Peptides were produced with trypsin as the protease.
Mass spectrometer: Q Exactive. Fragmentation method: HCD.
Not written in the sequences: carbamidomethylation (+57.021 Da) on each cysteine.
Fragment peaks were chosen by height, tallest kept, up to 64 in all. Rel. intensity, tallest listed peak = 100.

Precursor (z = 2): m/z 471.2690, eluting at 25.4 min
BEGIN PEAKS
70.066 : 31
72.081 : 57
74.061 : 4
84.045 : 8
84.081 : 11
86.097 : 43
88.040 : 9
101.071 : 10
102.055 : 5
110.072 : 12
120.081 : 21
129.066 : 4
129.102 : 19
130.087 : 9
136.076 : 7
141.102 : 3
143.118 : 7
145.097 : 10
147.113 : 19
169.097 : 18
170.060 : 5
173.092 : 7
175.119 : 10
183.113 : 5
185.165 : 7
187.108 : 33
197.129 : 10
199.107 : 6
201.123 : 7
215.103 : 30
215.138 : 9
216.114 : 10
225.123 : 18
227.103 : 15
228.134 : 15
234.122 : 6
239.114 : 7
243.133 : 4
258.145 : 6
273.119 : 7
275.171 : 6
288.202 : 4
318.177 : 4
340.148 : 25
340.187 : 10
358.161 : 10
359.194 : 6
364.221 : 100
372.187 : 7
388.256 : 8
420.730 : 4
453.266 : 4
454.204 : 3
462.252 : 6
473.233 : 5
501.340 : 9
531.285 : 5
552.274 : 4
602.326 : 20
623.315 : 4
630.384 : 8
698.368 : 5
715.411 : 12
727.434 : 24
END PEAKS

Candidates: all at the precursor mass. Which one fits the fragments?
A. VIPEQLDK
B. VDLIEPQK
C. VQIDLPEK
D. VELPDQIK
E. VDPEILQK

Option E, VDPEILQK. Matched b and y ion counts: 1 for A, 5 for B, 2 for C, 2 for D and 8 for E.

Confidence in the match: firm, 99%
Ions assigned: y1 = 147.113 | y2 = 275.171 | y3 = 388.256 | y4 = 501.340 | y5 = 630.384 | y6 = 727.434 | y6 2+ = 364.221 | b2 = 215.103 | y1-H2O = 129.102 | y1-NH3 = 130.087 | y2-NH3 = 258.145 | a2 = 187.108 | internal-PE-CO = 199.107 | internal-EI-CO = 215.138 | internal-EI-H2O = 225.123 | internal-PE = 227.103 | internal-EI = 243.133 | internal-PEI = 340.187 | imm(P) = 70.066 | imm(V) = 72.081 | imm(E-H2O) = 84.045 | imm(K-NH3) = 84.081 | imm(L/I) = 86.097 | imm(D) = 88.040 | imm(Q) = 101.071 | imm(E) = 102.055